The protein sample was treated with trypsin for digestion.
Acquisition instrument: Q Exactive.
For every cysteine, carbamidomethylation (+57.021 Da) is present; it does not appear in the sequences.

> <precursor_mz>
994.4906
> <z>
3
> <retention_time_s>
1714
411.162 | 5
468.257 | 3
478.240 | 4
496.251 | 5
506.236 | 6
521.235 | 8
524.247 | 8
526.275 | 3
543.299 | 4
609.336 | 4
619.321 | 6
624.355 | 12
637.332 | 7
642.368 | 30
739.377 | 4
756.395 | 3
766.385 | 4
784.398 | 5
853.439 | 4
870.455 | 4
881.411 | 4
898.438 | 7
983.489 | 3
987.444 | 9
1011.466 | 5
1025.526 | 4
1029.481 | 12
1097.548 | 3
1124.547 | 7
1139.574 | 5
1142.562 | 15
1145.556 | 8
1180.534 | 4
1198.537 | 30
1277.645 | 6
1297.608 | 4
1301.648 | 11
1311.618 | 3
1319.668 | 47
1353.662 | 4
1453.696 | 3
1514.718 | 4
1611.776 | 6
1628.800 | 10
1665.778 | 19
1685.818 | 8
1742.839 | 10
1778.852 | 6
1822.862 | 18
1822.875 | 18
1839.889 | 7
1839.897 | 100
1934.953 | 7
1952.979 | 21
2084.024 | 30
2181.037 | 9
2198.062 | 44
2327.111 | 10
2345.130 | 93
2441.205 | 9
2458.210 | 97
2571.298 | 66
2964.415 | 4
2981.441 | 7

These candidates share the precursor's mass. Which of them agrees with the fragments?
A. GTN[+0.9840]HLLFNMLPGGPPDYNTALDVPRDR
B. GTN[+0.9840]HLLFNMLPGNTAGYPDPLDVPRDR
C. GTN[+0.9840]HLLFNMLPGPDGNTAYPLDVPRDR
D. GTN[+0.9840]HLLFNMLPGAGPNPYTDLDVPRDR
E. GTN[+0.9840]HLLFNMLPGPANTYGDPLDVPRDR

Choice A, GTN[+0.9840]HLLFNMLPGGPPDYNTALDVPRDR. How many b and y ions does each candidate match? 21 for A, 18 for B, 18 for C, 18 for D and 19 for E.

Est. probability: 0.95
Peak identities:
y4: 543.299
y5: 642.368
y11: 1319.668
y14: 1628.800
y15: 1685.818
y16: 1742.839
y17: 1839.897
y18: 1952.979
y19: 2084.024
y20: 2198.062
y21: 2345.130
y22: 2458.210
y23: 2571.298
b4: 411.162
b5: 524.247
b6: 637.332
b7: 784.398
b8: 898.438
b9: 1029.481
b10: 1142.562
b13: 1353.662
y4-NH3: 526.275
y5-H2O: 624.355
y6-H2O: 739.377
y10-NH3: 1139.574
y11-H2O: 1301.648
y13-NH3: 1514.718
y14-NH3: 1611.776
y17-NH3: 1822.875
y18-H2O: 1934.953
y20-NH3: 2181.037
y21-H2O: 2327.111
y22-NH3: 2441.205
y23-NH3 2+: 1277.645
b5-H2O: 506.236
b6-H2O: 619.321
b8-NH3: 881.411
b9-H2O: 1011.466
b10-H2O: 1124.547
a5: 496.251
a6: 609.336
p: 2981.441
DVPR internal: 468.257
PGGPPD internal: 521.235